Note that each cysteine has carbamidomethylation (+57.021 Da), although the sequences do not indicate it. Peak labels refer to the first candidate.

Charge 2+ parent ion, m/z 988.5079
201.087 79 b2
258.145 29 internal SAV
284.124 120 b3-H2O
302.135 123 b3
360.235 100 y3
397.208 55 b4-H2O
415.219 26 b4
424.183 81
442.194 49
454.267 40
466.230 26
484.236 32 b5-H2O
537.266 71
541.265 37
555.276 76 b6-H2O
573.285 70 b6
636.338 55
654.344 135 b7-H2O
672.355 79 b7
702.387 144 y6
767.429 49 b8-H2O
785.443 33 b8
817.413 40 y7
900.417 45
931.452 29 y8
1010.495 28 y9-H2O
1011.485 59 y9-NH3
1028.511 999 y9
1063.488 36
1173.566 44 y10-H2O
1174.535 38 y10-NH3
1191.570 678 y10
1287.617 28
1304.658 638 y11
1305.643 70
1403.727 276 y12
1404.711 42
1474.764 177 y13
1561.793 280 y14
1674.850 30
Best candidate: AETISAVLYPNDNLDRGK - 99%
Theoretical neutral mass: 1975.0011 Da
Precursor error: +0.1 ppm
Backbone bonds with an ion: 12 of 17
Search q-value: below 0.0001
Observed mass: 1975.001 Da
Order taken from the database: A1-E2, N13-D15, R16-K18

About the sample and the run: The sample was obtained from Sordaria macrospora. Recorded for this sample: strain: R19027 (wild type); genotype: wild type; genome: PRJNA391581; material: mycelium; time: 7 days; medium: BMM liquid medium; method: trypsin digestion, pH 8. Proteolysis: trypsin.